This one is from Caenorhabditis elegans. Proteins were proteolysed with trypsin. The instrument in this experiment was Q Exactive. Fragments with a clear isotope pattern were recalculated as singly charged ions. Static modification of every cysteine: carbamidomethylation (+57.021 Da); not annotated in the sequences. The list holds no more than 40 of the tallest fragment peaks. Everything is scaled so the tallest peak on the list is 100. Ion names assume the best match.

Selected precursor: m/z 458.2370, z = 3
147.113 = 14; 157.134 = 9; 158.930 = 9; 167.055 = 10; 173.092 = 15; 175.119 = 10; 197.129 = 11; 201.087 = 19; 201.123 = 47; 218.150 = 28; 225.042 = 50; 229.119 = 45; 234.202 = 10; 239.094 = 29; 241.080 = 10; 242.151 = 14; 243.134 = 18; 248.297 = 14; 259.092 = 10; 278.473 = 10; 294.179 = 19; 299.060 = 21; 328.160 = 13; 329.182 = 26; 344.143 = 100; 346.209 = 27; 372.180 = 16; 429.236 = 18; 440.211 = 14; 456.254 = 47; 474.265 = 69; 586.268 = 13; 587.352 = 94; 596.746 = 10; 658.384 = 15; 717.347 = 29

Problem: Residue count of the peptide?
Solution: A total of 12 residues.

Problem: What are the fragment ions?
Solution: 147.11 [y1], 218.15 [y2], 346.21 [y3], 474.27 [y4], 587.35 [y5], 294.18 [y5++], 658.38 [y6], 229.12 [b2], 344.14 [b3], 586.27 [b5], 329.18 [y3-NH3], 456.25 [y4-H2O], 440.21 [b4-NH3], 201.12 [a2], 173.09 [int EA-CO], 201.09 [int EA], 241.08 [int EE-H2O], 242.15 [int LQ], 243.13 [int LE], 259.09 [int EE], 328.16 [int QQA]

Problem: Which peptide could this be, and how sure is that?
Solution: LN(deam)DLEEALQQAK
Confidence: fairly confident, 95%
Next best: nothing close

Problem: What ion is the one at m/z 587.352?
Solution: The peak at m/z 587.352 is y5: the last 5 residues (LQQAK), charge 1+.

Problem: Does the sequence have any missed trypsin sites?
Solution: The peptide contains none.

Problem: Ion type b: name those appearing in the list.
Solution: b2, b3 and b5.